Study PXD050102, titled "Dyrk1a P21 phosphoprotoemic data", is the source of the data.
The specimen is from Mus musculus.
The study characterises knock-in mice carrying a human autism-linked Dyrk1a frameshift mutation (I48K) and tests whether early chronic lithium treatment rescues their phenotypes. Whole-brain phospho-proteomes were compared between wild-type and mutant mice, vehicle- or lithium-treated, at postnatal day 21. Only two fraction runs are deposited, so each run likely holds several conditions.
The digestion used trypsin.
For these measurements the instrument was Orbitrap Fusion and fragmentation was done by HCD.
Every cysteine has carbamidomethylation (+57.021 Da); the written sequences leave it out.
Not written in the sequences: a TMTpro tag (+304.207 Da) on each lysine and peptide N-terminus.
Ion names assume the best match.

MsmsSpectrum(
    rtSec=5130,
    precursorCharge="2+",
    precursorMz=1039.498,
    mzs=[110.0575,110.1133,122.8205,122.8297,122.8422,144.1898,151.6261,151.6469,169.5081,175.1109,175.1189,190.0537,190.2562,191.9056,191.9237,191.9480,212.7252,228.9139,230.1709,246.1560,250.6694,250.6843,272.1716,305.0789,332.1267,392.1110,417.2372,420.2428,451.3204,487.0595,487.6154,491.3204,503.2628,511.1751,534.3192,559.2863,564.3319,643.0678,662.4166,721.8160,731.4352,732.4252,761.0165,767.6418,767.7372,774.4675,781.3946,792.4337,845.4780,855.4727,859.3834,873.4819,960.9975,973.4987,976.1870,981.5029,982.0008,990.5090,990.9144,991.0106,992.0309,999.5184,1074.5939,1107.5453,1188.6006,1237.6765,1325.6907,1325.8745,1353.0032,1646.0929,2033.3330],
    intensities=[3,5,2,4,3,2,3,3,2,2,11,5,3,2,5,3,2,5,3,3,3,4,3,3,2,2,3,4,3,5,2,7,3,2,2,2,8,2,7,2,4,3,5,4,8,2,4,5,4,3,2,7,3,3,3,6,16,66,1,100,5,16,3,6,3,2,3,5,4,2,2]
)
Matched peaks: y(1) = 175.1189, y(2) = 246.1560, b(1) = 420.2428, y(10)++ = 559.2863, b(4)-H3PO4 = 792.4337, y(8)-H2O = 855.4727, y(8) = 873.4819, precursor-H3PO4++ = 990.5090, precursor-H3PO4++ 13C = 991.0106, b(7)-H3PO4 = 1107.5453, y(11) = 1188.6006
Proposed peptide: DRFS(ph)AEDEALSNIAR [90%]
PTMs: phosphorylation on S4 | Bonds covered: 6 of 14 | Source protein: Leucine-rich repeat flightless-interacting protein 2 (Lrrfip2, Q91WK0) | Protein's organism: Mus musculus | Measured neutral mass: 2076.981 Da | Order not fixed by the main ion series: R2-S4, E6-D7, E8-I13